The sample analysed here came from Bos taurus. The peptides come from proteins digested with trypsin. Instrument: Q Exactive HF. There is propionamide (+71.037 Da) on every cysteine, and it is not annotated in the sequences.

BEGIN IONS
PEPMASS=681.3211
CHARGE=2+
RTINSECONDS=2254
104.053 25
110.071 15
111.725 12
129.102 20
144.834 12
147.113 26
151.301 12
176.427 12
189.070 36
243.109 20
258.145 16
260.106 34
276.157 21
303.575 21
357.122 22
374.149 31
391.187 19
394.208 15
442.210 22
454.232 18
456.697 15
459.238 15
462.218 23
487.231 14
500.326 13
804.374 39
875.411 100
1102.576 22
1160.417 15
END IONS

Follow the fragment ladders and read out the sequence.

The precursor's neutral mass is 1360.628 Da, given m/z 681.3211 and charge 2+.

y series, read from the C-terminus, beginning at water plus a proton (19.018):
y1 147.113: +128.095 = K
y2 276.157: +129.044 = E
y3 391.187: +115.030 = D
y4 462.218: +71.031 = A
y ion 804.374: +342.156 = a gap, left open
y ion 875.411: +71.037 = A
What remains between the final y ion and the whole peptide (MH+)? 486.22 = a gap, left open

b ladder from the N-terminus, baseline proton = 1.007:
b2 189.070: +188.063 = a gap that could be G + M, or S + T
b3 260.106: +71.036 = A
b4 374.149: +114.043 = N
b5 487.231: +113.082 = L/I

Result: (188.063 Da)ANLA(342.156 Da)ADEK, incomplete where a mass is shown. Leu and Ile weigh the same, so both are written L.

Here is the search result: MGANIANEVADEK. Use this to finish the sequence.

The gap of 188.063 is MG, calculated 188.062.
The gap of 342.156 is NEV, calculated 342.154.
Whole peptide: calculated 1360.629 Da, measured 1360.628.

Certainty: 99%
Fragment annotation:
875.411 → y8
804.374 → y7
189.070 → b2
260.106 → b3
374.149 → b4
147.113 → y1
104.053 → imm M
462.218 → y4
357.122 → b4-NH3
276.157 → y2
243.109 → int. GAN
129.102 → y1-H2O
391.187 → y3
258.145 → y2-H2O
459.238 → a5
487.231 → b5